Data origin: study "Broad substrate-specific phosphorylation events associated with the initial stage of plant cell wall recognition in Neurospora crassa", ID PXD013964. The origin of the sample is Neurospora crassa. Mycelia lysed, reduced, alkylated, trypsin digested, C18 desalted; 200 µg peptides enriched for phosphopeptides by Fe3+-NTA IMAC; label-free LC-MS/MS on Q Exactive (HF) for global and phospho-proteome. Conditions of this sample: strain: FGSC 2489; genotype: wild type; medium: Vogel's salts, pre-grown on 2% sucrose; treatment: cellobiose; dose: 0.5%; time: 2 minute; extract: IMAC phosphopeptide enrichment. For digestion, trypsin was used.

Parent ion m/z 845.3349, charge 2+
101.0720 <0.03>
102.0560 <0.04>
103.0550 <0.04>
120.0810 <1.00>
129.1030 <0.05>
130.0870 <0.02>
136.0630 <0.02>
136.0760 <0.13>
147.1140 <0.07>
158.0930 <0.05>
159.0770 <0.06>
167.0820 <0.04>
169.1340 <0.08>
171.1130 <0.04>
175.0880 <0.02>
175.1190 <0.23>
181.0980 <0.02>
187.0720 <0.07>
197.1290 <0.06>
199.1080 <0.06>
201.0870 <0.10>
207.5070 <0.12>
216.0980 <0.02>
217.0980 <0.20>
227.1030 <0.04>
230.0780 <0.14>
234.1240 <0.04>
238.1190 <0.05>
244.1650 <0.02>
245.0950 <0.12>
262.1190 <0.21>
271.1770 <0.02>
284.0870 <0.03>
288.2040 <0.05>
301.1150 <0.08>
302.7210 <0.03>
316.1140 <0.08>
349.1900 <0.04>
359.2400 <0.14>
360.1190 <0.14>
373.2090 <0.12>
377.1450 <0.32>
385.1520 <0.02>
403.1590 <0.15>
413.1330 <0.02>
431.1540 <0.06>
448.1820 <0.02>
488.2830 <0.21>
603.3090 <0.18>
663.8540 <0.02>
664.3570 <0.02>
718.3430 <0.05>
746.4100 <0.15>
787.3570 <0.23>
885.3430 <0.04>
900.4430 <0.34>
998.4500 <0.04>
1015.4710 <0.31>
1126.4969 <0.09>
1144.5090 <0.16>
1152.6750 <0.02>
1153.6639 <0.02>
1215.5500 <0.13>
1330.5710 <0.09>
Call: FNDAEDIS[+79.9663]DDEALR (prob. 99%)
Theoretical neutral mass: 1688.6567 Da
Error: -0.9 ppm
Explained intensity: 71%
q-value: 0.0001
From protein: Tyrosyl-DNA phosphodiesterase domain-containing protein (NCU06222, Q7SBT3)
Protein positions: 10-23
Organism: Neurospora crassa
Observed mass: 1688.655 Da
Peak identities: 175.12 y1, 288.20 y2, 359.24 y3, 488.28 y4, 603.31 y5, 718.34 y6, 885.34 y7, 262.12 b2, 377.15 b3, 448.18 b4, 158.09 y1-NH3, 271.18 y2-NH3, 787.36 y7-H3PO4, 900.44 y8-H3PO4, 1015.47 y9-H3PO4, 1144.51 y10-H3PO4, 1215.55 y11-H3PO4, 1330.57 y12-H3PO4, 245.10 b2-NH3, 360.12 b3-NH3, 431.15 b4-NH3, 234.12 a2, 159.08 internal-DA-CO, 187.07 internal-DA, 201.09 internal-AE, 230.08 internal-ND, 301.12 internal-NDA, 316.11 internal-DAE, 102.06 immonium E, 120.08 immonium F